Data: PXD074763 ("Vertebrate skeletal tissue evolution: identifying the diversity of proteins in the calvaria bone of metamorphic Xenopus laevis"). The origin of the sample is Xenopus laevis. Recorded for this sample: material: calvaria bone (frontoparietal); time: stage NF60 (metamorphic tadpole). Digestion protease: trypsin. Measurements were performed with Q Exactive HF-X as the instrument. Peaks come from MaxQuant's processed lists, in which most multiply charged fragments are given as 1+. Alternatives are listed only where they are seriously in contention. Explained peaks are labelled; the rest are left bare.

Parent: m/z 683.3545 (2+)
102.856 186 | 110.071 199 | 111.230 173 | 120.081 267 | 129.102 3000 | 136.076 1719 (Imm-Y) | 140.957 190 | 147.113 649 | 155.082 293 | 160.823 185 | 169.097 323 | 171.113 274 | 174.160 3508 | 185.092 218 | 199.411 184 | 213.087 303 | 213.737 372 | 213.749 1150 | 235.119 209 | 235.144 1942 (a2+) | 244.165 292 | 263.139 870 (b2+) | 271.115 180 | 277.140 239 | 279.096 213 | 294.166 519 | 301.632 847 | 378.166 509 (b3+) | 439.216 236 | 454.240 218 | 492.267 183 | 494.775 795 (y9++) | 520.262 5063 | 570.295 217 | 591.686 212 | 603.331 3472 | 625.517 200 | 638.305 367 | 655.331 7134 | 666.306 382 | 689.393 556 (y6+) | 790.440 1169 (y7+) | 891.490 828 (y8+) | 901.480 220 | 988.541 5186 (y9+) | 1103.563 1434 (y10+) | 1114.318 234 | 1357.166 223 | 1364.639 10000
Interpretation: VYDPTTSTLNVR
How sure: probable, 90%
Other possibilities: -
Modifications: none
Formula: C59H96N16O21
Theoretical neutral mass: 1364.6936 Da
Error: +0.6 ppm
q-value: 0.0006
Protein match: Collagen alpha-1(XII) chain (col12a1.L, A0A8J1KP05)
Position in protein: 1859-1870
Neutral mass: 1364.694 Da
Stretches of unproven order: V1-Y2, S7-R12